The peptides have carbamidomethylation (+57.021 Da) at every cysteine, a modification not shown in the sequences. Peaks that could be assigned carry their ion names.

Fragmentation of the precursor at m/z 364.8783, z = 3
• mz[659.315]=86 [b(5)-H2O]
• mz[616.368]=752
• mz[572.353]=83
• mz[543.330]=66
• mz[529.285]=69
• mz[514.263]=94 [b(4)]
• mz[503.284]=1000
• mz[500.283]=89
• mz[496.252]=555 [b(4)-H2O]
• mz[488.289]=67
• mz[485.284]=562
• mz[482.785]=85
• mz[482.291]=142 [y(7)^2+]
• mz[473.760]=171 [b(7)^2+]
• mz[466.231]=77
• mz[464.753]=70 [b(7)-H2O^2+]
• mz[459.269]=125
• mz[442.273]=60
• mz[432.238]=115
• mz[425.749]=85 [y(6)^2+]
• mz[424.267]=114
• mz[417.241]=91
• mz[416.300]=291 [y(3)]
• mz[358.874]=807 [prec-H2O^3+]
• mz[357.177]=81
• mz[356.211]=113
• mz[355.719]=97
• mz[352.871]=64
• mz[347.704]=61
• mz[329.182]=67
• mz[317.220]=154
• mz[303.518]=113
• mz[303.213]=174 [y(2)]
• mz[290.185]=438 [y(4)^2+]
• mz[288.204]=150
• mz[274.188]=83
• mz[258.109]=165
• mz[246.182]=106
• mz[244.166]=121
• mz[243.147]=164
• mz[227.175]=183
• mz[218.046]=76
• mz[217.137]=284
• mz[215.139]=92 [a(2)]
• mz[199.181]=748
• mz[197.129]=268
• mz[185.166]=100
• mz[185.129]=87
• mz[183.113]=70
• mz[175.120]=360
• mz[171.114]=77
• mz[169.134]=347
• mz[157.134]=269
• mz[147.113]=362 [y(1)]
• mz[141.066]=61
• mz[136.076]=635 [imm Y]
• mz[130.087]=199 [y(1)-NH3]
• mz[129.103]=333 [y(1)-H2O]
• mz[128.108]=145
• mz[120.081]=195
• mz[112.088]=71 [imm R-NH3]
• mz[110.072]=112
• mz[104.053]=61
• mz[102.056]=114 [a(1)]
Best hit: ELRDYLRK
Conf.: 99%
Mods: none; Precursor error: +4.0 ppm; Share of listed intensity explained: 36%; Cleavages seen: 6 of 7; Precursor neutral mass: 1091.613 Da; Residues the ladder does not order: R3-D4

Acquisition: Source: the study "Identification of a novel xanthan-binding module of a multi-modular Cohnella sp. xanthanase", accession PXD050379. The analysed material came from Cohnella sp. Culture supernatants in LDS buffer, short NuPAGE run, in-gel trypsin digestion; nanoLC C18 110 min gradient on Q Exactive HF-X, positive DDA HCD; MaxQuant LFQ. The sample: strain: 56 VKM B-36720; genome: JAZDQE000000000; material: culture supernatant (secretome); extract: in-gel tryptic digest. Digestion enzyme: trypsin. Fragmented using HCD.